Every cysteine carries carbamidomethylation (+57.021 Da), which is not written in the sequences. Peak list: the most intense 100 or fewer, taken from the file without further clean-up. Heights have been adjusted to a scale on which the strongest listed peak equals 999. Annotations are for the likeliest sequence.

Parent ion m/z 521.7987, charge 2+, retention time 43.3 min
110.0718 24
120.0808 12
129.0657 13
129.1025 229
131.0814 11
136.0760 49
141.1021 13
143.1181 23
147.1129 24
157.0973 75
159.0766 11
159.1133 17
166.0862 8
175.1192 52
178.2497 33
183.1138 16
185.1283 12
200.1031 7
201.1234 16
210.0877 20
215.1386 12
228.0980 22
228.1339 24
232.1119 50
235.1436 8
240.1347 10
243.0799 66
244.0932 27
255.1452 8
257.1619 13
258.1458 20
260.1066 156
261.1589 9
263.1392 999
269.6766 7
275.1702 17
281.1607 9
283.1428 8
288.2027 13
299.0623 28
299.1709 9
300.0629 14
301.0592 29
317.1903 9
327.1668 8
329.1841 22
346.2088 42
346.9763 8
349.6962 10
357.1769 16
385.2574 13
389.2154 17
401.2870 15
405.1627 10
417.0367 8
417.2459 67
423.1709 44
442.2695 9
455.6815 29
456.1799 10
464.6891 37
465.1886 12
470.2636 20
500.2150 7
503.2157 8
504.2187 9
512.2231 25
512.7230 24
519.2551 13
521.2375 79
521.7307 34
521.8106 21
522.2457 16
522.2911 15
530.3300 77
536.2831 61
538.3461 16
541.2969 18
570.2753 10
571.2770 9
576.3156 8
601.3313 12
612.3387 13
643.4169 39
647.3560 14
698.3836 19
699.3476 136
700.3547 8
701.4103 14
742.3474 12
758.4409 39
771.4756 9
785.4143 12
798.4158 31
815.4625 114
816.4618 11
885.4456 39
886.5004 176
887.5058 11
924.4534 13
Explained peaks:
147.1129: y1 +K
275.1702: y2 +Q
346.2088: y3 +A
417.2459: y4 +A
530.3300: y5 +L
643.4169: y6 +I
758.4409: y7 +D
815.4625: y8 +G
886.5004: y9 +A
157.0973: b2 +GV
228.1339: b3 +A
257.1619: y2-H2O
258.1458: y2-NH3
329.1841: y3-NH3
129.1025: a2
244.0932: internal AGD
357.1769: internal AGDI
816.4618: y8 isotope
887.5058: y9 isotope
Interpretation: GVAGDILAAQK, 99%
PTMs: none
Monoisotopic mass: 1041.5819 Da
Mass error: +0.9 ppm
Intensity explained: 27%
Cleavages seen: 9 of 10
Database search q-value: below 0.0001
Observed mass: 1041.583 Da
Order not fixed by the main ion series: G1-V2
Likely co-fragmented peptide: GTSVYFVDR/2 at m/z 522.26, with b2 159.0766, y1 175.1192, y3 389.2154, y4 536.2831, y5 699.3476, y6 798.4158, y7 885.4456

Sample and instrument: The sample was sourced from Moorella thermoacetica ATCC 39073. Recorded for this sample: strain: ATCC 39073. Digestion was done with trypsin. Acquired on Orbitrap Fusion Lumos with HCD.